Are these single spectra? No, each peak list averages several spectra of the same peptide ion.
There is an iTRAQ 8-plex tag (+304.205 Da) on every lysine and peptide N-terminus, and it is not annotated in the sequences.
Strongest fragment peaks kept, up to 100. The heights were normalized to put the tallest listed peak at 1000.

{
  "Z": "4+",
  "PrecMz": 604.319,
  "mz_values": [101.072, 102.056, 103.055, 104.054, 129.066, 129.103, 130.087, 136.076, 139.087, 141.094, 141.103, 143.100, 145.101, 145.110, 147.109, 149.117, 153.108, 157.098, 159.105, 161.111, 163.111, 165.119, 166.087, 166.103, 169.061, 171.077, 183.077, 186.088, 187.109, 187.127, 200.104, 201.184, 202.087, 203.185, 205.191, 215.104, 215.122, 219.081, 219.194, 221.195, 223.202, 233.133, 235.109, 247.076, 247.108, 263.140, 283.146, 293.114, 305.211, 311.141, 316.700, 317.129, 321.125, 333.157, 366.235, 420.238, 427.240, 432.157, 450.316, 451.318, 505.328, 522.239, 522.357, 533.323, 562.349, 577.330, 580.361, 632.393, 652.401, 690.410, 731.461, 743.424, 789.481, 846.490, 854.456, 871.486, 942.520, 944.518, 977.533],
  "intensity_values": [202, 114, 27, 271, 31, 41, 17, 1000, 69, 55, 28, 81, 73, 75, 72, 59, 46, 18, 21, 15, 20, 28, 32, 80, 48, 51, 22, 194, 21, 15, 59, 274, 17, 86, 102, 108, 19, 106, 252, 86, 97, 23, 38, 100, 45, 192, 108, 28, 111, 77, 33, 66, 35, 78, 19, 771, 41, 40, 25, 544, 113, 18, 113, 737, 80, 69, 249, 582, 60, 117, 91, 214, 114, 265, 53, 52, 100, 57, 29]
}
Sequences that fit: {"DLVVDMGQFYAQYEK": 0.99}
Modified residues: only the fixed ones
Molecular formula: C96[13C]14H168N24[15N]2O32S
Monoisotopic mass: 2413.2449 Da
Matched intensity: 70%
Backbone bonds with an ion: 11 of 14
Fragment ions:
- Imm-Q, 101.072
- Imm-E, 102.056
- Imm-M, 104.054
- Imm-Y, 136.076
- internal GQ, 186.088
- internal VD-CO, 187.109
- internal AQ, 200.104
- internal VD, 215.104
- internal DM-CO, 219.081
- internal YA, 235.109
- internal DM, 247.076
- internal FY-CO, 283.146
- internal YE, 293.114
- cleaved tag, 305.211
- internal FY, 311.141
- internal MGQ, 317.129
- internal GQF, 333.157
- b_1, 420.238
- y_4-H2O++, 427.240
- internal DMGQ, 432.157
- y_1, 451.318
- a_2, 505.328
- b_2, 533.323
- y_2-H2O, 562.349
- y_2, 580.361
- b_3, 632.393
- b_4, 731.461
- y_3, 743.424
- b_5, 846.490
- y_4-NH3, 854.456
- y_4, 871.486
- y_5, 942.520
- b_6, 977.533

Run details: In terms of species, the sample is from Escherichia coli. Which fragmentation method? HCD.